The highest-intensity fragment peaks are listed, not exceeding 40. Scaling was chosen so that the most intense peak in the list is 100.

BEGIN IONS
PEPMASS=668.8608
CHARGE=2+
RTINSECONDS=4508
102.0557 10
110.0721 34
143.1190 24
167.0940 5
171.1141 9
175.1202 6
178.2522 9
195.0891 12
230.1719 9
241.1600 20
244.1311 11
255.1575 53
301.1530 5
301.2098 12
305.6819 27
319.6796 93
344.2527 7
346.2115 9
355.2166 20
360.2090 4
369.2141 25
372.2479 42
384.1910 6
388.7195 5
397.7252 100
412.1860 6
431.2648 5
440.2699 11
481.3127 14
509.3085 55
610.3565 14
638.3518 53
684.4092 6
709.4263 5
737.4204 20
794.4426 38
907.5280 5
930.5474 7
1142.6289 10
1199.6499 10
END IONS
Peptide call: HGPDFVLVAPER [highly likely, 85%]
Modifications: none
Calculated mass: 1335.6935 Da
Share of listed intensity explained: 13%
Cleavages seen: 5 of 11
Source protein: DNA-directed RNA polymerase subunit beta (rpoB, B8G1V8)
Organism: Desulfitobacterium hafniense
Measured neutral mass: 1335.707 Da
Order not shown by the fragments: P3-D4, F5-V6, L7-E11
Peak labels: 175.1202 (y1), 684.4092 (y6), 930.5474 (y8), 1142.6289 (y10), 1199.6499 (y11), 195.0891 (b2), 384.1910 (y3-NH3), 167.0940 (a2), 102.0557 (E immonium), 110.0721 (H immonium)

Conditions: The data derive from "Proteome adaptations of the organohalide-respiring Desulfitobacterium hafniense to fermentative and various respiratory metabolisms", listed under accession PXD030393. In terms of species, the sample is from Desulfitobacterium hafniense DCB-2. The sample: strain: DCB-2; material: cells; extract: OFF-Gel peptide fraction; fraction: 04. Peptides were generated by digestion with trypsin. Instrument and fragmentation method: Orbitrap Fusion Lumos, HCD.